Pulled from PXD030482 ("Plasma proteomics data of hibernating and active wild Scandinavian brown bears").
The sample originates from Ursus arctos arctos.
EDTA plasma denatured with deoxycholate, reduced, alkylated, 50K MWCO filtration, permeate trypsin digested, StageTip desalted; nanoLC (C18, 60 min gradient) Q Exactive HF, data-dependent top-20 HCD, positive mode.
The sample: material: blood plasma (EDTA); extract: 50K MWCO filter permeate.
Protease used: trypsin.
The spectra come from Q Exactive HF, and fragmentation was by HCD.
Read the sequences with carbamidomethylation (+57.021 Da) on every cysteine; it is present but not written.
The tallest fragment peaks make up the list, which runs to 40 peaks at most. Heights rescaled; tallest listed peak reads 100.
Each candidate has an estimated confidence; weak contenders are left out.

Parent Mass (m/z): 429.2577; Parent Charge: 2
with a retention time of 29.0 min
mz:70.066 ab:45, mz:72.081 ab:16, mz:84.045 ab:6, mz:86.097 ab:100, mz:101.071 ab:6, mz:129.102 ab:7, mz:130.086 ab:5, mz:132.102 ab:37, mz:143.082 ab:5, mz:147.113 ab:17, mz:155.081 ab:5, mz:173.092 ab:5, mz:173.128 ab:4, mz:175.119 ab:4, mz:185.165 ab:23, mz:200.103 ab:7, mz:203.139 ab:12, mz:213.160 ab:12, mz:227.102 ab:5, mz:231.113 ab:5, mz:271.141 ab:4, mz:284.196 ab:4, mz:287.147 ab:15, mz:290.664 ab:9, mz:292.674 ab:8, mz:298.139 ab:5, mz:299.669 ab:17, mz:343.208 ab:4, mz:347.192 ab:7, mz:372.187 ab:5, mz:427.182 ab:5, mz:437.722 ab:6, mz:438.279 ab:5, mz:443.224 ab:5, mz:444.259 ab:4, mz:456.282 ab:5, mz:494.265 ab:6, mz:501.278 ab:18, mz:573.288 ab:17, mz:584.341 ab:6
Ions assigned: y1 +L = 132.102, y2 +A = 203.139, b2 +LV = 213.160, b3 +A = 284.196, b5 +TA = 456.282, b6 +Q = 584.341, a2 = 185.165, internal AA = 143.082, internal AT-18 = 155.081, internal AT = 173.092, internal AQ = 200.103, internal AQA = 271.141, internal ATAQ = 372.187, Imm-V = 72.081, Imm-Q-17 = 84.045, Imm-L/I = 86.097, Imm-Q = 101.071
Best hit: LVATAQAAL, probability 0.99
Elemental formula: C38H68N10O12 | Theoretical neutral mass: 856.5018 Da | Error: -1.1 ppm | Intensity explained: 54% | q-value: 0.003 | Residues the ladder does not order: L1-V2, T4-A5